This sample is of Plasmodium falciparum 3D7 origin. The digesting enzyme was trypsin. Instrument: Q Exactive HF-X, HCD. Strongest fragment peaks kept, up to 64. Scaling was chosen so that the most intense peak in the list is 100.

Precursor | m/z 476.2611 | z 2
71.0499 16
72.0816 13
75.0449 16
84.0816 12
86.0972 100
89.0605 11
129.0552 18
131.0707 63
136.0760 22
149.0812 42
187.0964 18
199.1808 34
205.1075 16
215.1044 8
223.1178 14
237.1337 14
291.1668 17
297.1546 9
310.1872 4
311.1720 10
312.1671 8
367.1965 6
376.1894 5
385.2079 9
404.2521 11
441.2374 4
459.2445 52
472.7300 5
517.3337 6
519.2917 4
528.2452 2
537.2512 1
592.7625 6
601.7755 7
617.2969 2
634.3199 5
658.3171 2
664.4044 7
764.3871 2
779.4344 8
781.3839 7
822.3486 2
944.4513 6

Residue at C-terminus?
K (lysine).

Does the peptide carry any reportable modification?
No.

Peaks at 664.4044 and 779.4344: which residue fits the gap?
The difference is 115.0300, which corresponds to aspartate (D), residue mass 115.0269.

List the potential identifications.
ATDFLISGK
Reliability: 99%

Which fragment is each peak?
84.08 immonium K-NH3 | 86.10 immonium L/I | 291.17 y3 | 376.19 int. DFL | 404.25 y4 | 517.33 y5 | 664.40 y6 | 779.43 y7
Probable co-eluting peptide: LIEEYFDRESK [z=3] - 519.29 y4 | 634.32 y5 | 781.38 y6 | 944.45 y7